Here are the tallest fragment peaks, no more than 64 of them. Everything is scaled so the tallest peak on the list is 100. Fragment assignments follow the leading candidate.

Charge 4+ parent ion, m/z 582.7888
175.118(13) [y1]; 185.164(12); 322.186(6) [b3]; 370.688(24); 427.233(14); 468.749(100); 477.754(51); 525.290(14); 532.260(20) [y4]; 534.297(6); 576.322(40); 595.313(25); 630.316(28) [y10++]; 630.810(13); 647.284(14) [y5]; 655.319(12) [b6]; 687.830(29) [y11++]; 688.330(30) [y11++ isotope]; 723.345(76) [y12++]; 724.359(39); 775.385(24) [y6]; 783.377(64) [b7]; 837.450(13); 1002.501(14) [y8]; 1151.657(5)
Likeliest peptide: ALHAFDQVADAWNLKDGNWR via the M+1 peak
Match confidence: 90%
Formula: C105H151N31O30
Calculated monoisotopic mass: 2326.1243 Da
Precursor neutral mass: 2327.126 Da (M+1 peak)
Residues whose order the peaks leave open: A1-H3, A4-D6, A11-W12, N13-L14, G17-W19

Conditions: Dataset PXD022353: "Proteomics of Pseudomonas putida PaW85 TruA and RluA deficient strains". The specimen is from Pseudomonas putida KT2440. Sample details: strain: PaW85 (KT2440 isogenic); material: whole cells; genotype: rluA deletion; medium: M9 glucose + casamino acids; time: mid-log phase. Peptides were produced with trypsin as the protease. The peptides were measured on LTQ Orbitrap XL.